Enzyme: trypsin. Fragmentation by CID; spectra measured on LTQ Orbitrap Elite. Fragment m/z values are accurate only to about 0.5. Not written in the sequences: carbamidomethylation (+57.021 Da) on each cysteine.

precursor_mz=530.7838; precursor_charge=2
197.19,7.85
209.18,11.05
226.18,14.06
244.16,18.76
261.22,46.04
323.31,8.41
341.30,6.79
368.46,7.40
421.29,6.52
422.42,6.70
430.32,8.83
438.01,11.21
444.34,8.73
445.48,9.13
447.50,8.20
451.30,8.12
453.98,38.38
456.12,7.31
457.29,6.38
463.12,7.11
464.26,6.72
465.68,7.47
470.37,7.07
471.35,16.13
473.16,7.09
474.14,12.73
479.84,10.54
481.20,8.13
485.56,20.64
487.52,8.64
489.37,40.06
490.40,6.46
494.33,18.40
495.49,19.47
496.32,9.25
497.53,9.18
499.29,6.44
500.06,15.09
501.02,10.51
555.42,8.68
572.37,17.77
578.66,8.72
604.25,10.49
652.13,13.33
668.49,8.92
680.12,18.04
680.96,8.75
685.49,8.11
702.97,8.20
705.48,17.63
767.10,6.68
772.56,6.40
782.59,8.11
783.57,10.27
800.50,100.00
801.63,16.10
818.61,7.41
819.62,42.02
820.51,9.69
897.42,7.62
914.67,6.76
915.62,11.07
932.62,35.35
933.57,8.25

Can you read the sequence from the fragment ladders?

Precursor record: m/z 530.7838 | charge 2+ | neutral mass 1059.553 Da.

Here is the y series, read from the C-terminus and starting from water plus a proton (19.018):
y2 261.22: +242.20 = maybe E + L/I, or K/Q + N; order not shown
y4 489.37: +228.15 = maybe D + L/I, or E + V, or M + P, or N + N; order not shown
y5 604.25: +114.88 = D
y6 705.48: +101.23 = T
y7 819.62: +114.14 = N
y8 932.62: +113.00 = L/I
Intact peptide (MH+) less the final y ion: 127.94 = K/Q

b series from the N-terminal end, starting value H+ (1.007):
b 572.37: +571.36 = unidentified residues
b 685.49: +113.12 = L/I
b 800.50: +115.01 = D
What remains between the final b ion and the whole peptide (MH+, less water)? 242.05 = maybe E + L/I, or K/Q + N; order not shown

That gives (K/Q)LNTDLD<gap 242.20>; these steps do not settle the rest. L stands for leucine or isoleucine, which have the same mass.

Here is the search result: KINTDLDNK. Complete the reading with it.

242.20: NK, 242.138 by calculation
Peptide mass: 1059.556 Da (calculated).

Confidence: almost certain
Labelled peaks: y_2-NH3 at 244.16 | y_2 at 261.22 | y_4-H2O at 471.35 | y_4 at 489.37 | y_4 isotope at 490.40 | b_5-NH3 at 555.42 | b_5 at 572.37 | y_5 at 604.25 | b_6-NH3 at 668.49 | b_6 at 685.49 | y_6 at 705.48 | a_7 at 772.56 | b_7-NH3 at 783.57 | b_7 at 800.50 | b_7 isotope at 801.63 | y_7 at 819.62 | y_7 isotope at 820.51 | b_8-NH3 at 897.42 | y_8 at 932.62 | y_8 isotope at 933.57